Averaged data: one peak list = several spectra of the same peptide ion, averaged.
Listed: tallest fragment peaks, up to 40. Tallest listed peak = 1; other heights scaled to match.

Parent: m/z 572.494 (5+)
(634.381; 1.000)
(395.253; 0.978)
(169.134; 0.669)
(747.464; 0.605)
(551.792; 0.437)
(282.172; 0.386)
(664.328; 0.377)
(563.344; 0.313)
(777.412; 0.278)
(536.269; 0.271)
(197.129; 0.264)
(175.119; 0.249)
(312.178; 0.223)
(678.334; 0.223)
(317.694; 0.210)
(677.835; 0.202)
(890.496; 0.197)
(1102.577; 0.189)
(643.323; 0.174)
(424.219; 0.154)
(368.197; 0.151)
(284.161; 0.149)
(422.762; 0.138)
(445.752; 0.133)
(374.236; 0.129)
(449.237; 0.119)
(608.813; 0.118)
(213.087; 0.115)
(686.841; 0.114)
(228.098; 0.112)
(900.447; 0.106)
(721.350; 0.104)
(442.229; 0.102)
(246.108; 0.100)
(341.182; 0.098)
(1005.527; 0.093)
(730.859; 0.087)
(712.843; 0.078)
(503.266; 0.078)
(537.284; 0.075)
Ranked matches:
  [iTRAQ4plex]-HIPAALPVSGTLSSS[Phospho]NPDLLQSHHR: low, 60%
  [iTRAQ4plex]-HIPAALPVSGTLSS[Phospho]SNPDLLQSHHR: very low, 20%
  [iTRAQ4plex]-HIPAALPVSGTLS[Phospho]SSNPDLLQSHHR: very low, 5%
Protein match: Rap guanine nucleotide exchange factor 2 (Rapgef2, Q8CHG7)
Interpreted peaks for the first candidate:
mz,ion
169.134,int PV-CO
175.119,y1
197.129,int PV
213.087,int PD
228.098,int SGT-H2O
246.108,int SGT
282.172,b1
284.161,int PVS
312.178,y2
317.694,b5++
341.182,int PVSG
368.197,y9+++
374.236,b6++
395.253,b2
422.762,b7++
442.229,int PVSGT
445.752,y7++
449.237,y3
503.266,y8++
536.269,y4
551.792,y9++
563.344,b4
608.813,y10++
634.381,b5
643.323,y11-H3PO4++
664.328,y5
686.841,y12-H3PO4++
747.464,b6
777.412,y6
890.496,y7
1005.527,y8
1102.577,y9

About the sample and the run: The specimen is from Mus musculus. The data were collected using HCD fragmentation.